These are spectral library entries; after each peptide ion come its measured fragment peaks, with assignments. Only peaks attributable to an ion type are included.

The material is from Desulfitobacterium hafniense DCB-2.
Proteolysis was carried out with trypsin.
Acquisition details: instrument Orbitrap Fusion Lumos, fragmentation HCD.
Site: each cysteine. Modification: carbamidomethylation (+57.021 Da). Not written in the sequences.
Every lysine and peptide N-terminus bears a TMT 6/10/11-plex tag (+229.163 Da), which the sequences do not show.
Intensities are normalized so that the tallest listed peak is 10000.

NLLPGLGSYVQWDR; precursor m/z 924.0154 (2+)
- 136.077 (864) "Imm-Y"
- 155.083 (432) "internal PG"
- 158.094 (431) "y1-NH3"
- 159.093 (539) "Imm-W"
- 175.121 (3391) "y1"
- 230.172 (2327) "tag ion"
- 268.168 (428) "internal LPG"
- 273.122 (622) "y2-NH3"
- 316.222 (1506) "a1"
- 325.190 (561) "internal PGLG"
- 344.217 (7622) "b1"
- 429.307 (4473) "a2"
- 457.302 (7773) "b2"
- 459.203 (483) "y3-NH3"
- 542.392 (1044) "a3"
- 570.387 (4954) "b3"
- 575.289 (542) "internal PGLGSY"
- 703.359 (435) "y5"
- 724.462 (529) "b5"
- 837.547 (490) "b6"
- 866.421 (415) "y6"
- 981.600 (562) "b8"
- 1010.477 (1046) "y8"
- 1144.667 (465) "b9"
- 1180.585 (1060) "y10"
- 1259.628 (643) "y11-H2O"
- 1260.612 (927) "y11-NH3"
- 1277.637 (10000) "y11"
- 1390.723 (1644) "y12"
- 1503.808 (566) "y13"
Probability: 99%